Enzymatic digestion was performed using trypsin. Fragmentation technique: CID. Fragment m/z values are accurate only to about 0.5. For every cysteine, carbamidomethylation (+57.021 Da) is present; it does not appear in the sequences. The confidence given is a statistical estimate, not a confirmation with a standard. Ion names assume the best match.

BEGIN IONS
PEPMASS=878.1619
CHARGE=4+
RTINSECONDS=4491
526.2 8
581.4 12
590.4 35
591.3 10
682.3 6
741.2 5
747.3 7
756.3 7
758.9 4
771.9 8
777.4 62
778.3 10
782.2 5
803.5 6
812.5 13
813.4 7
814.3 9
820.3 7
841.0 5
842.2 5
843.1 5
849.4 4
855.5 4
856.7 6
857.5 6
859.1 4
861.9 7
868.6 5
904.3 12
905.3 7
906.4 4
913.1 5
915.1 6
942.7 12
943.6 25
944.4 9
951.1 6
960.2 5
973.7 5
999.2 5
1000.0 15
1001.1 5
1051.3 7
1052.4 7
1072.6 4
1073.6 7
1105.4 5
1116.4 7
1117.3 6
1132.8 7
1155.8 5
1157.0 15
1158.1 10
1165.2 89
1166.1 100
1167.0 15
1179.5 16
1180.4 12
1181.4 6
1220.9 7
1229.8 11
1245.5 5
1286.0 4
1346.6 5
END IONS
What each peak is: {"y6": 756.3, "y7": 857.5, "y17^2+": 943.6, "y18^2+": 1000.0, "y19^2+": 1073.6, "y21^2+": 1165.2, "y21^3+": 777.4, "y22^2+": 1229.8, "b7": 904.3, "b8": 1051.3, "b8^2+": 526.2, "b9": 1179.5, "b9^2+": 590.4, "b13^2+": 812.5, "b9-H2O^2+": 581.4, "b7 iso1": 905.3, "b9 iso1": 1180.4}
Call: FRCPETLFQPSFIGM[+15.9949]ESAGIHETTYN[+0.9840]SIMK via the M+1 peak, probability 0.90
PTMs: oxidation on M15 and deamidation on N26
Elemental formula: C155H234N38O49S3
Intensity explained: 46%
Backbone bonds with an ion: 8 of 29
Order taken from the database: F1-L7, P10-S11, G14-T23, Y25-K30